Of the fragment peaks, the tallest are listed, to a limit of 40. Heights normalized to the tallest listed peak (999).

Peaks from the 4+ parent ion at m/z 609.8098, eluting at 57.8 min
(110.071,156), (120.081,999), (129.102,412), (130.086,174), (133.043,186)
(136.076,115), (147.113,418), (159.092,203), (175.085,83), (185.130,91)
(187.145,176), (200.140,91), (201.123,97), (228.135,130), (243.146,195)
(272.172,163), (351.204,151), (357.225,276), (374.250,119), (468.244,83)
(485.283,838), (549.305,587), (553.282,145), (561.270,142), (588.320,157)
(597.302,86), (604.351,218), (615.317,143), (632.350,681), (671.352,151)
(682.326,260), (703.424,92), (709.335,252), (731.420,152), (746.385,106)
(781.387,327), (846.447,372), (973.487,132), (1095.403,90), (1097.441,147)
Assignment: TLM(+15.99)AQIDGVNLAANNLVESGHPR (confidence 0.90)
PTMs: oxidation on M3
Elemental formula: C102H170N32O35S
Calculated mass: 2435.2227 Da
Mass error: -5.2 ppm
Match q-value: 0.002
Taxon: Mus musculus
Observed mass: 2435.210 Da
Assigned peaks: y7 = 781.387 | y6 = 682.326 | a2 = 187.145 | y2 = 272.172 | H immonium = 110.071 | y5 = 553.282 | b5 = 561.270 | y14++ = 746.385 | y11++ = 597.302

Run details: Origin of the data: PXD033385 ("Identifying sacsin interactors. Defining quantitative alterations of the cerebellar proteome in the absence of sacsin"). The study's record names Homo sapiens and Mus musculus. Recorded for this sample: strain: C57BL/6; material: cerebellum; genotype: Sacs knockout; extract: whole tissue lysate (8 M urea); method: Orbitrap Exploris 480. Protease: trypsin. Fragmentation technique: HCD.